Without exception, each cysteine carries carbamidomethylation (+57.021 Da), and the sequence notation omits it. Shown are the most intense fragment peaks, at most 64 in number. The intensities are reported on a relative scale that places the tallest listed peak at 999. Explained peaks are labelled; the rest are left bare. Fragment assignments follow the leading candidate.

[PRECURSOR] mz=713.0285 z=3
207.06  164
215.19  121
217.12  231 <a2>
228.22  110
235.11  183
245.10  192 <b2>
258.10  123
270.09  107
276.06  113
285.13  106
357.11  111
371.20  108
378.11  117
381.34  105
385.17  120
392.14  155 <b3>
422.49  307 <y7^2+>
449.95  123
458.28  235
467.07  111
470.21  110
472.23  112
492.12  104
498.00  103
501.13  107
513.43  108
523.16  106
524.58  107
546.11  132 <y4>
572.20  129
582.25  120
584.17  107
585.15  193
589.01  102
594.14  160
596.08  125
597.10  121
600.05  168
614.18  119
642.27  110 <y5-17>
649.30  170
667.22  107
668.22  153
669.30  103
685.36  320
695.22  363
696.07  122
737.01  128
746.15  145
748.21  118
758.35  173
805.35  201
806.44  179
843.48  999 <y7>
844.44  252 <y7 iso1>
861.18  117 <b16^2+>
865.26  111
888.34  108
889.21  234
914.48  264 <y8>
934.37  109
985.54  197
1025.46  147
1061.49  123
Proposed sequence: LMFVTDSAMNIAPSLEELR
Posterior probability: 90%
Competing matches: nothing close
Modified residues: none
Chemical formula: C93H153N23O30S2
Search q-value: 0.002
Source protein: Probable phosphate butyryltransferase (yqiS, P54530)
Stretches of unproven order: L1-M2, V4-I11, P13-L15, E17-R19

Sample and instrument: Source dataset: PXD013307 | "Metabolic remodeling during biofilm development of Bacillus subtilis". The specimen is from Bacillus subtilis subsp. subtilis NCIB 3610 = ATCC 6051 = DSM 10. Experimental condition: strain: NCIB 3610; material: pellicle biofilm cells; time: 32 h. The proteins were cleaved with trypsin. Peptide fragmentation: HCD. Expect fragment mass errors of up to 0.5 m/z.